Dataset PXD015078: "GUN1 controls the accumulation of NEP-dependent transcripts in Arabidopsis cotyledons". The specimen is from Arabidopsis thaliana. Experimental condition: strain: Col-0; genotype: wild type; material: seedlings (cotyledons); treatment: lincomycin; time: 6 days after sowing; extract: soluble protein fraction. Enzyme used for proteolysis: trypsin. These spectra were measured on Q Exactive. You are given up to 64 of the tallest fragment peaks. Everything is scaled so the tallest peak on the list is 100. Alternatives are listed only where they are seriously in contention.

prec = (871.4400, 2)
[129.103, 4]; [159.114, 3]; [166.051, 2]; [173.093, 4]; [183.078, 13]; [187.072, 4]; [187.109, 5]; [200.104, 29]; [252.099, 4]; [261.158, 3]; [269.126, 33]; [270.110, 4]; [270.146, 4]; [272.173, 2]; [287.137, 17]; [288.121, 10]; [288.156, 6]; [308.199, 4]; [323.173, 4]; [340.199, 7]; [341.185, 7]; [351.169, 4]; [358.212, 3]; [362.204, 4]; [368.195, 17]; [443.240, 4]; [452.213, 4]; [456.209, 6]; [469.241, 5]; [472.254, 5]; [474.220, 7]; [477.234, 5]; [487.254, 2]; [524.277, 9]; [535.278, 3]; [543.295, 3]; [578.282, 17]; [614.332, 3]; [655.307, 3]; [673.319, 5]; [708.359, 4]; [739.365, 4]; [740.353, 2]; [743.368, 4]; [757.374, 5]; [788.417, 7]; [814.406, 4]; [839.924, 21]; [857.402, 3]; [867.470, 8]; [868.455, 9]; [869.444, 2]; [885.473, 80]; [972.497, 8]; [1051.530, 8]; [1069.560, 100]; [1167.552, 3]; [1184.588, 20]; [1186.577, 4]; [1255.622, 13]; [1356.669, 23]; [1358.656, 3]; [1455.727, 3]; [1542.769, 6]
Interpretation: AQSVTADPSPPITDTNK [99%]
Modified residues: none
Formula: C73H120N20O29
Theoretical neutral mass: 1740.8530 Da
Precursor error: +7.1 ppm
Explained intensity: 80%
Bonds covered: 13 of 16
Assigned peaks:
[129.103, 4] [y1-H2O]; [159.114, 3] [int. SV-CO]; [166.051, 2] [unassigned]; [173.093, 4] [int. TA]; [183.078, 13] [b2-NH3]; [187.072, 4] [int. AD]; [187.109, 5] [int. SV]; [200.104, 29] [b2]; [252.099, 4] [unassigned]; [261.158, 3] [y2]; [269.126, 33] [b3-H2O]; [270.110, 4] [b3-NH3]; [270.146, 4] [int. SVT-H2O]; [272.173, 2] [unassigned]; [287.137, 17] [b3]; [288.121, 10] [int. TAD]; [288.156, 6] [int. SVT]; [308.199, 4] [int. PPI]; [323.173, 4] [unassigned]; [340.199, 7] [unassigned]; [341.185, 7] [unassigned]; [351.169, 4] [unassigned]; [358.212, 3] [unassigned]; [362.204, 4] [y3]; [368.195, 17] [b4-H2O]; [443.240, 4] [y8++]; [452.213, 4] [unassigned]; [456.209, 6] [unassigned]; [469.241, 5] [b5-H2O]; [472.254, 5] [unassigned]; [474.220, 7] [unassigned]; [477.234, 5] [y4]; [487.254, 2] [b5]; [524.277, 9] [int. PPITD]; [535.278, 3] [y10++]; [543.295, 3] [unassigned]; [578.282, 17] [y5]; [614.332, 3] [unassigned]; [655.307, 3] [b7-H2O]; [673.319, 5] [b7]; [708.359, 4] [unassigned]; [739.365, 4] [unassigned]; [740.353, 2] [unassigned]; [743.368, 4] [unassigned]; [757.374, 5] [unassigned]; [788.417, 7] [y7]; [814.406, 4] [unassigned]; [839.924, 21] [unassigned]; [857.402, 3] [b9]; [867.470, 8] [y8-H2O]; [868.455, 9] [y8-NH3]; [869.444, 2] [unassigned]; [885.473, 80] [y8]; [972.497, 8] [y9]; [1051.530, 8] [unassigned]; [1069.560, 100] [y10]; [1167.552, 3] [y11-NH3]; [1184.588, 20] [y11]; [1186.577, 4] [unassigned]; [1255.622, 13] [y12]; [1356.669, 23] [y13]; [1358.656, 3] [unassigned]; [1455.727, 3] [y14]; [1542.769, 6] [y15]